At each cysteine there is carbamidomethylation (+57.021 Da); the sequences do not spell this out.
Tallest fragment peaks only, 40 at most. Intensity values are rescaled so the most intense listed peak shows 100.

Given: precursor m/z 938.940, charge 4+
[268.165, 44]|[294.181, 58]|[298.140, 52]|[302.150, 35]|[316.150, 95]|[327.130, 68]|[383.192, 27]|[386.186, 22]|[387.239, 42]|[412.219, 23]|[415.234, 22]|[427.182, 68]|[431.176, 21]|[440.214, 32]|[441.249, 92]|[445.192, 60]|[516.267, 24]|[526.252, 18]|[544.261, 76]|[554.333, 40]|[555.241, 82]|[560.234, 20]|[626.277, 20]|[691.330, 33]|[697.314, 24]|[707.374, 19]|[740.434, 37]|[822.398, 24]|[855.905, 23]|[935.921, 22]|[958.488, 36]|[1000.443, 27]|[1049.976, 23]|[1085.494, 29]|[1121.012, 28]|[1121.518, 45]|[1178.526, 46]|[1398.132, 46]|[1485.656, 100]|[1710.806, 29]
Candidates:
1. DISEVFPGIPDNLDAAVECPKPECDEDSVIFFK (0.99)
Modified residues: only the fixed ones | Calculated monoisotopic mass: 3751.7273 Da | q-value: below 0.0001 | Observed mass: 3751.731 Da | Residues the ladder does not order: D1-S3, P7-I9, P10-L13, P20-K21, P22-D27, S28-V29, F32-K33
Marked peaks:
[268.165, 44] int(PGI)|[294.181, 58] y(2)|[298.140, 52] b(3)-H2O|[302.150, 35] int(FPG)|[316.150, 95] b(3)|[327.130, 68] int(PDN)|[383.192, 27] int(GIPD)|[386.186, 22] int(CPK)|[387.239, 42] unassigned|[412.219, 23] unassigned|[415.234, 22] int(FPGI)|[427.182, 68] b(4)-H2O|[431.176, 21] int(EDSV)|[440.214, 32] int(IPDN)|[441.249, 92] y(3)|[445.192, 60] b(4)|[516.267, 24] a(5)|[526.252, 18] b(5)-H2O|[544.261, 76] b(5)|[554.333, 40] y(4)|[555.241, 82] int(PDNLD)|[560.234, 20] unassigned|[626.277, 20] int(PDNLDA)|[691.330, 33] b(6)|[697.314, 24] unassigned|[707.374, 19] unassigned|[740.434, 37] y(6)|[822.398, 24] unassigned|[855.905, 23] y(14)++|[935.921, 22] y(15)++|[958.488, 36] b(9)|[1000.443, 27] y(16)++|[1049.976, 23] y(17)++|[1085.494, 29] y(18)++|[1121.012, 28] y(19)++|[1121.518, 45] y(19)++ iso1|[1178.526, 46] y(20)++|[1398.132, 46] y(24)++|[1485.656, 100] y(12)|[1710.806, 29] y(14)

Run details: Sampled organism(s): Dicentrarchus labrax. Conditions of this sample: material: liver; time: 85 days of feeding. Enzyme: trypsin. The measurements were made on Q Exactive.